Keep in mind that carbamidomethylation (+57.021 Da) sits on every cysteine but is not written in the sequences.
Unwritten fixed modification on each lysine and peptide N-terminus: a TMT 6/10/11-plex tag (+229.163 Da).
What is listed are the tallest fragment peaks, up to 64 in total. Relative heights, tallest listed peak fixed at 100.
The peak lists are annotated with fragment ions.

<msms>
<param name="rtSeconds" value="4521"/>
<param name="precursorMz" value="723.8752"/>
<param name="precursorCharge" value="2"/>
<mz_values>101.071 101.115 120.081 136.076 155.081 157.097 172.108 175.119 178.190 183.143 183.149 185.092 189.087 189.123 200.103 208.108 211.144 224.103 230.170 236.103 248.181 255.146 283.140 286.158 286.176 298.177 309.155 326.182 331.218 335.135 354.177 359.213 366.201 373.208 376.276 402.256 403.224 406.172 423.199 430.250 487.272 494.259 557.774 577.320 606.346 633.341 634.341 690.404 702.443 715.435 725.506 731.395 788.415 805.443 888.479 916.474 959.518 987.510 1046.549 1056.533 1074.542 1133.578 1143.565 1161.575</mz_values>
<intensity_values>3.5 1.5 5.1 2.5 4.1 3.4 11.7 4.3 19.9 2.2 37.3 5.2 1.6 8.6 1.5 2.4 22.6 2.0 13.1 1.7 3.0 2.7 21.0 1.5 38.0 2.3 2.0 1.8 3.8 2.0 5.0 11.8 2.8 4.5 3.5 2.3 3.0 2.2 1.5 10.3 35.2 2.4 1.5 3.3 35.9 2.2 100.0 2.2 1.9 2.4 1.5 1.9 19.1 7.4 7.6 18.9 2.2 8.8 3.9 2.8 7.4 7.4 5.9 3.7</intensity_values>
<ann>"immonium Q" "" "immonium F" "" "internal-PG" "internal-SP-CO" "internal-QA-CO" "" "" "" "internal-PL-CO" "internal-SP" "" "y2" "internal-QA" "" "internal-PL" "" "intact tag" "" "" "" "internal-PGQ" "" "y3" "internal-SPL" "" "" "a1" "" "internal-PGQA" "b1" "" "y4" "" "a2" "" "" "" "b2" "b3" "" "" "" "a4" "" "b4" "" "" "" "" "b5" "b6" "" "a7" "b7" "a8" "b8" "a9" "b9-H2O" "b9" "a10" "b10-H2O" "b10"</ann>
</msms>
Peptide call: EAGFPGQASSPLG
Estimated confidence: 0.99
Modifications: only the fixed ones
Formula: C61[13C]4H100N15[15N]O21
Calculated mass: 1445.7353 Da
Cleavages seen: 11 of 12
Organism: Homo sapiens
Order taken from the database: L12-G13

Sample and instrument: Origin (species): Homo sapiens. The peptides come from proteins digested with trypsin. Instrument = Q Exactive; fragmentation = HCD.